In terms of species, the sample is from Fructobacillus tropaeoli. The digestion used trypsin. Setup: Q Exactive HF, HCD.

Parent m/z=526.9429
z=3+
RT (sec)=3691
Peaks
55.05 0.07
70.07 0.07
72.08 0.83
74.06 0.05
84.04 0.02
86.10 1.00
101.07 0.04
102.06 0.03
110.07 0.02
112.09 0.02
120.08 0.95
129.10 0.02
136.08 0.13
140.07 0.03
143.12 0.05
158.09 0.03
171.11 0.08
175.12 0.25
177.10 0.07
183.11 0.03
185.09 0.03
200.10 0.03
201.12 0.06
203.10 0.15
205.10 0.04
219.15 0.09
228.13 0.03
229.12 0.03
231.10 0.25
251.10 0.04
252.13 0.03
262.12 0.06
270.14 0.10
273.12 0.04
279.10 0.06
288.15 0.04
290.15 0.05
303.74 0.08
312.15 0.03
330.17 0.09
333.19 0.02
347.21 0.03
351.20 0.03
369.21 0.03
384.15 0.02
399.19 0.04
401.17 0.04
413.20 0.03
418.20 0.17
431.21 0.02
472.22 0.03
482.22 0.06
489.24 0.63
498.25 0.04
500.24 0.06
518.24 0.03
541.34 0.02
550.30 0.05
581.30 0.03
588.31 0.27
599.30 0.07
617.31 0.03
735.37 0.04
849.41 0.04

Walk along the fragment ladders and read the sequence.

Precursor m/z 526.9429 at 3+ works out to 1577.807 Da neutral mass.

y series, read from the C-terminus, beginning at water plus a proton (19.018):
y1 175.12: +156.10 = R
y2 290.15: +115.03 = D
y3 418.20: +128.05 = Q
y4 489.24: +71.04 = A
y5 588.31: +99.07 = V
y6 735.37: +147.06 = F
y? 849.41: +114.04 = tentatively N, or G + G
Delta (MH+ - last y): 729.40 = a gap (residues unknown)

b ladder from the N-terminus, baseline proton = 1.007:
b2 231.10: +230.09 = a gap that could be E + T, or M + V
b3 330.17: +99.07 = V
b4 431.21: +101.04 = T
b5 518.24: +87.03 = S
b6 617.31: +99.07 = V

Given the precursor mass, the b ion at 617.31 and the y ion at 849.41 break bonds that are 113.10 apart: L/I

So far the sequence reads [230.09]VTSVL[114.04]FVAQDR, with masses in place of the unread parts. Leu and Ile weigh the same, so both are written L.

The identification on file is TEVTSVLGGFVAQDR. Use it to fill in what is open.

The gap of 230.09 is TE, calculated 230.090.
The gap of 114.04 is GG, calculated 114.043.
Its calculated mass is 1577.805 Da, and the precursor gives 1577.807.

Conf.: confident
Annotated peaks: 72.08 is immonium V, 74.06 is a1, 84.04 is immonium E-H2O, 86.10 is immonium L/I, 101.07 is immonium Q, 102.06 is immonium E, 112.09 is immonium R-NH3, 120.08 is immonium F, 143.12 is internal LG-CO, 158.09 is y1-NH3, 171.11 is internal LG, 175.12 is y1, 177.10 is internal GF-CO, 183.11 is internal VT-H2O, 200.10 is internal AQ, 201.12 is internal VT, 203.10 is a2, 205.10 is internal GF, 228.13 is internal LGG, 229.12 is internal EV, 231.10 is b2, 262.12 is internal GGF, 270.14 is internal VTS-H2O, 273.12 is y2-NH3, 288.15 is internal VTS, 290.15 is y2, 312.15 is b3-H2O, 330.17 is b3, 401.17 is y3-NH3, 413.20 is b4-H2O, 418.20 is y3, 431.21 is b4, 472.22 is y4-NH3, 489.24 is y4, 500.24 is b5-H2O, 518.24 is b5, 588.31 is y5, 599.30 is b6-H2O, 617.31 is b6, 735.37 is y6, 849.41 is y8